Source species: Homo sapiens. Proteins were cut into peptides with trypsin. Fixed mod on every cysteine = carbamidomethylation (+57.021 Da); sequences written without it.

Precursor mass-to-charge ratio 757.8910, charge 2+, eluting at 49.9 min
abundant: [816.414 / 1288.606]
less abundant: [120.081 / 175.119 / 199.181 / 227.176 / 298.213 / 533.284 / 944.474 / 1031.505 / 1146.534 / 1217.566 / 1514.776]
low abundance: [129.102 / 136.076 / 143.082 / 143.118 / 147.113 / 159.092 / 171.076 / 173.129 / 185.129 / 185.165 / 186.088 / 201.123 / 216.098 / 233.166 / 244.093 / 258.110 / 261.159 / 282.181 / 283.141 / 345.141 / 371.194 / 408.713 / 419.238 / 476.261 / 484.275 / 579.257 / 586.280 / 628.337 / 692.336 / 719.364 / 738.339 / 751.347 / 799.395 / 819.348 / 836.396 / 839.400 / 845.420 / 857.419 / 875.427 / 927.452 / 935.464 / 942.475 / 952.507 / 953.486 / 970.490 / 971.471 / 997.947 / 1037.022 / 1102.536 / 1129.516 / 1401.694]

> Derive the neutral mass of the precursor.
In daltons, 1513.767, from (m/z − 1.00728) × 2.

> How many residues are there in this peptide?
14 residues long.

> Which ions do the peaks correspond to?
- immonium F, 120.081
- int. AA, 143.082
- immonium W, 159.092
- y(1), 175.119
- int. LA, 185.129
- a(2), 199.181
- int. SQ, 216.098
- b(2), 227.176
- int. AAD, 258.110
- b(3), 298.213
- int. AADS, 345.141
- int. LAAD, 371.194
- y(7)(2+), 408.713
- y(3), 419.238
- y(4), 476.261
- b(5), 484.275
- y(5), 533.284
- y(6), 719.364
- y(7)-NH3, 799.395
- y(7), 816.414
- y(8)-NH3, 927.452
- y(8), 944.474
- y(9), 1031.505
- y(10)-NH3, 1129.516
- y(10), 1146.534
- y(11), 1217.566
- y(12), 1288.606
- y(13), 1401.694
- prec, 1514.776

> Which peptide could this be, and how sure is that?
LLAADSQPWGGPFR
Conf.: 99%
Not ruled out: none

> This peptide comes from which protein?
Protein crumbs homolog 2 (CRB2, Q5IJ48), residues 751 to 764.

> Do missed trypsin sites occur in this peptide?
Missed cleavages: none.

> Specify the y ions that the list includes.
y1, y3, y4, y5, y6, y7, y8, y9, y10, y11, y12 and y13.

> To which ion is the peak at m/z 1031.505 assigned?
For m/z 1031.505, the assignment is y(9): the last 9 residues (SQPWGGPFR), charge 1+.